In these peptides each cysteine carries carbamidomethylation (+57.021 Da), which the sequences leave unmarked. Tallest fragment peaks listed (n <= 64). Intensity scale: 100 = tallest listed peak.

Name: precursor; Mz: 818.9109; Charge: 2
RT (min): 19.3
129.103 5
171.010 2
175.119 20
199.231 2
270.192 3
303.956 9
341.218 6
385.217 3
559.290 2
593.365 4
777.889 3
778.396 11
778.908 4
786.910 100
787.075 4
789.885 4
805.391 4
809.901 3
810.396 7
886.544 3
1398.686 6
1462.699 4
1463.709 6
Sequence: IRDQYEM[+15.9949]PGKLDR, very likely
Elemental formula: C69H113N21O23S | Mass error: +2.0 ppm | Intensity explained: 70% | Cleavages seen: 4 of 12 | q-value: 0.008 | Protein's organism: Mus musculus | Neutral mass: 1635.807 Da | Order taken from the database: I1-R2, Q4-E6, M7-D12
Peak identities: y_1+ at 175.119, b_2+ at 270.192, b_3+ at 385.217, b_6+ at 805.391, b_12+ at 1462.699, prec-CH4SO++ at 786.910, prec-H2O++ at 809.901, prec-NH3++ at 810.396, b_12+ 13C at 1463.709

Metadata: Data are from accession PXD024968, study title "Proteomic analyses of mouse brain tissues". Species of origin: Mus musculus. Enzymatic digestion was performed using trypsin. MS/MS on Q Exactive HF, fragmentation by HCD.